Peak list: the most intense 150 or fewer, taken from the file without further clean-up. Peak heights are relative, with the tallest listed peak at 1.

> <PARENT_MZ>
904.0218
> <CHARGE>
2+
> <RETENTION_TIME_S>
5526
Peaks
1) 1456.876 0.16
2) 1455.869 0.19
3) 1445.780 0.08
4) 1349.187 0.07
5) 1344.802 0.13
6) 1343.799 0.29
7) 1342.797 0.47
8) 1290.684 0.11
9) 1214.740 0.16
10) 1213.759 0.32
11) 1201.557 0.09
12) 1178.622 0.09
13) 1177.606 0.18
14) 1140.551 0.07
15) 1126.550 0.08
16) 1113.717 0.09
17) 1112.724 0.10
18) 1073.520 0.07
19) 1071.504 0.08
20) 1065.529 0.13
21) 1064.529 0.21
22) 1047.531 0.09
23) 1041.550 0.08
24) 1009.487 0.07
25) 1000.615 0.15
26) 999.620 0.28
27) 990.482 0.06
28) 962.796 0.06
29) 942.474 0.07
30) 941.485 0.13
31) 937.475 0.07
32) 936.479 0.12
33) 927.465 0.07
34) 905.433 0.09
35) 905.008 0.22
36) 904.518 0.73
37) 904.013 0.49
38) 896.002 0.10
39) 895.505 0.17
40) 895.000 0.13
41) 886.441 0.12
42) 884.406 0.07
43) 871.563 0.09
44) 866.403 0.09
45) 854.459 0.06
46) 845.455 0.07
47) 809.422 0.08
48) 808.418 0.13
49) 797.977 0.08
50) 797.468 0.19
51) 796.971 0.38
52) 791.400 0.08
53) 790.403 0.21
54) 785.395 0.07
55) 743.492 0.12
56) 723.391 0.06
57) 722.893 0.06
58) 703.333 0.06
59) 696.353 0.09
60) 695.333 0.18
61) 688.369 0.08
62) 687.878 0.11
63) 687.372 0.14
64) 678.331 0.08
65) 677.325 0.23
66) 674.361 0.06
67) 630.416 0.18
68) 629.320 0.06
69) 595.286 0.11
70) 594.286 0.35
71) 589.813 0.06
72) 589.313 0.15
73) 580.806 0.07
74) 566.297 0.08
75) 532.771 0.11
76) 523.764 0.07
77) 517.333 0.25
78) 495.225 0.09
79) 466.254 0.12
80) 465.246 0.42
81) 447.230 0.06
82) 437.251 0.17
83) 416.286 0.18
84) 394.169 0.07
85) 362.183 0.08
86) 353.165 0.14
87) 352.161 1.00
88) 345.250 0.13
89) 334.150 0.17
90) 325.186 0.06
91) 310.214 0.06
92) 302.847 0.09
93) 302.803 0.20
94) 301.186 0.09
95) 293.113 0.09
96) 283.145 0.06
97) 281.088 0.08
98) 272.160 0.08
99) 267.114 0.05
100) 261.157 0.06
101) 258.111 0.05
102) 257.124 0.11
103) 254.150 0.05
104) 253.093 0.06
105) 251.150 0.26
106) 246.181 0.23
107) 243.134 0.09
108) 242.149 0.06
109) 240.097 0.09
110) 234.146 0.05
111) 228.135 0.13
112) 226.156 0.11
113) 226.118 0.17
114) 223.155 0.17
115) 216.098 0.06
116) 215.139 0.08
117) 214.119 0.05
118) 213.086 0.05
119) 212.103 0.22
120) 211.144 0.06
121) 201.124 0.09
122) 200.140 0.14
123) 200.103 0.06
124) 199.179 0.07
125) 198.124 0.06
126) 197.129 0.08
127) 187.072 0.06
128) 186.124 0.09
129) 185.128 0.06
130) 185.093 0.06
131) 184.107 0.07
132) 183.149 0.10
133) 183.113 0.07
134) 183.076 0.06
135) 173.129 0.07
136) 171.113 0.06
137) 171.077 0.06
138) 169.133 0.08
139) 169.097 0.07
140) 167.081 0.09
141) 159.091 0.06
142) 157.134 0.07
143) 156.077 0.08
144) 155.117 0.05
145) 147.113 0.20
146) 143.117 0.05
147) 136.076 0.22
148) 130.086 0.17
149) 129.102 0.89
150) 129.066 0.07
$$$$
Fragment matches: 147.113 (y1 +K) | 246.181 (y2 +V) | 345.250 (y3 +V) | 416.286 (y4 +A) | 517.333 (y5 +T) | 630.416 (y6 +L) | 871.563 (y8 +QL) | 999.620 (y9 +Q) | 1213.759 (y11 +TI) | 1342.797 (y12 +E) | 1455.869 (y13 +L) | 796.971 (y14++ +H) | 352.161 (b3 +VDH) | 465.246 (b4 +L) | 594.286 (b5 +E) | 695.333 (b6 +T) | 808.418 (b7 +I) | 936.479 (b8 +Q) | 1064.529 (b9 +Q) | 532.771 (b9++) | 1177.606 (b10 +L) | 589.313 (b10++) | 129.102 (y1-H2O) | 130.086 (y1-NH3) | 334.150 (b3-H2O) | 447.230 (b4-H2O) | 677.325 (b6-H2O) | 790.403 (b7-H2O) | 523.764 (b9-H2O++) | 580.806 (b10-NH3++) | 687.372 (b12-H2O++) | 722.893 (b13-H2O++) | 723.391 (b13-NH3++) | 437.251 (a4) | 895.505 (precursor-NH3++) | 904.013 (precursor++) | 143.117 (AV-CO internal) | 171.113 (AV internal) | 197.129 (TI-H2O internal) | 215.139 (TI internal) | 223.155 (HL-CO internal) | 242.149 (IQ internal) | 243.134 (LE internal) | 251.150 (HL internal) | 253.093 (DH internal) | 254.150 (TAV-H2O internal) | 257.124 (QQ internal) | 272.160 (TAV internal) | 353.165 (b3 M+1) | 589.813 (b10++ M+1) | 595.286 (b5 M+1) | 678.331 (b6-H2O M+1) | 687.878 (b12-H2O++ M+1) | 791.400 (b7-H2O M+1) | 797.468 (y14++ M+1) | 809.422 (b7 M+1) | 896.002 (precursor-NH3++ M+1) | 904.518 (precursor++ M+1) | 937.475 (b8 M+1) | 1000.615 (y9 M+1) | 1065.529 (b9 M+1) | 1343.799 (y12 M+1) | 1344.802 (y12 M+2) | 1456.876 (y13 M+1)
Proposed sequence: VDHLETIQQLLTAVVK
Confidence in the match: confident
Calculated monoisotopic mass: 1806.0251 Da; Precursor mass error: +2.2 ppm; Matched intensity: 63%; Backbone bonds with an ion: 14 of 15; Protein match: YEATS domain-containing protein 2 (Yeats2, Q3TUF7); Protein's organism: Mus musculus; Observed mass: 1806.029 Da; Order taken from the database: V1-D2

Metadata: The sample is from Mus musculus. Experimental condition: strain: NRAS-mutated mouse melanoma cells; material: cultured melanoma cells; medium: HAM F-12 with 10% fetal bovine serum; extract: anti-ARAF immunoprecipitation, on-bead tryptic digest. For digestion, trypsin was used. For these measurements the instrument was Q Exactive HF-X and fragmentation was done by HCD.